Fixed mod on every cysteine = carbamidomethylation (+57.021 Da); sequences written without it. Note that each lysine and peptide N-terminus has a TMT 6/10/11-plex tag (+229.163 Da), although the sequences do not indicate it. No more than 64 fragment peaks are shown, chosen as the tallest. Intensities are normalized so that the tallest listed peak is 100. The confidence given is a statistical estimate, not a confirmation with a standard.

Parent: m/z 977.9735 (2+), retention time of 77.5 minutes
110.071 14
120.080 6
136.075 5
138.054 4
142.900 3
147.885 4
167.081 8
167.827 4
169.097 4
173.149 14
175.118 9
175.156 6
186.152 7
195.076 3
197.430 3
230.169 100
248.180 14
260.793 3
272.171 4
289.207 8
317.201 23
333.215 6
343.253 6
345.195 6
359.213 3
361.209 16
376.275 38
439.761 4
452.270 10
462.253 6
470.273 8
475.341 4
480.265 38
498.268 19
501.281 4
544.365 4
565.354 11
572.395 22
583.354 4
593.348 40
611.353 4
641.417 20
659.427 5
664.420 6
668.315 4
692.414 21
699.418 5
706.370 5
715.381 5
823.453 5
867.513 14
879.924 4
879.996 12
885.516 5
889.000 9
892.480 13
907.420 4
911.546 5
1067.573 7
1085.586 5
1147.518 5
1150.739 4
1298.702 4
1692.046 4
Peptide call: SYIVMS[+79.9663]PES[+79.9663]PVK (99%)
Modified residues: phosphorylation on S6 and phosphorylation on S9
Chemical formula: C76[13C]8H139N15[15N]2O29P2S
Theoretical neutral mass: 1953.9330 Da
Error: -0.3 ppm
Backbone bonds with an ion: 8 of 11
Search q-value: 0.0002
Species: Homo sapiens
Neutral mass: 1953.932 Da
Order taken from the database: S6-S9
Peak assignments: [(230.17, "intact tag"), (593.35, "b_3"), (480.27, "b_2"), (376.28, "y_1"), (317.20, "b_1"), (572.40, "y_3"), (692.41, "b_4"), (641.42, "y_4-H3PO4"), (867.51, "y_6-H3PO4"), (892.48, "b_6-H3PO4"), (565.35, "a_3"), (452.27, "a_2"), (289.21, "a_1"), (462.25, "b_2-H2O"), (664.42, "a_4"), (136.08, "imm. Y"), (823.45, "b_5"), (475.34, "y_2")]

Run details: Species sampled: Homo sapiens. Proteolysis: trypsin. Instrument: Q Exactive.